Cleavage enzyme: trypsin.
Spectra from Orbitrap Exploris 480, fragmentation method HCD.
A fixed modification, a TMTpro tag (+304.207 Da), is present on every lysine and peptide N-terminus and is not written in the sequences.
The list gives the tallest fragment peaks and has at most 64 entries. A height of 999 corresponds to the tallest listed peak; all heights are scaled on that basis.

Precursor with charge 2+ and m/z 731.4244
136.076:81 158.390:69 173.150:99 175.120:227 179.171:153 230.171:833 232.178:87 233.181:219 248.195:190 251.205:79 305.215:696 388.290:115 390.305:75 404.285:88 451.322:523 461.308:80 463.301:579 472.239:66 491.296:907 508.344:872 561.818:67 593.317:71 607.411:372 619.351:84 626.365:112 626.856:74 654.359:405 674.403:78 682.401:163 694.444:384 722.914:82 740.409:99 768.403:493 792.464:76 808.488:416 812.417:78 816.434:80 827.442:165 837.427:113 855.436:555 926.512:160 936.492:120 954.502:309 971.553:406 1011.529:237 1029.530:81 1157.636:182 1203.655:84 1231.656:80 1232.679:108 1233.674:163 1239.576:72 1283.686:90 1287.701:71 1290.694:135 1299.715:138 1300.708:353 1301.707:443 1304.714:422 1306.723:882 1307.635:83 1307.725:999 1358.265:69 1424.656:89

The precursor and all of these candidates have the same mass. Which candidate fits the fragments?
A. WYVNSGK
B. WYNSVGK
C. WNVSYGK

(B)

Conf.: confident
Fragment matches: 491.296 (b(1)), 508.344 (y(2)), 305.215 (tag ion), 463.301 (a(1)), 855.436 (b(4)), 451.322 (y(1)), 768.403 (b(3)), 808.488 (y(5)), 971.553 (y(6)), 654.359 (b(2)), 694.444 (y(4)), 607.411 (y(3)), 954.502 (b(5)), 1011.529 (b(6)), 827.442 (a(4)), 926.512 (a(5)), 936.492 (b(5)-H2O), 837.427 (b(4)-H2O), 626.365 (a(2)), 740.409 (a(3)), 722.914 (p-NH3++), 136.076 (Y immonium)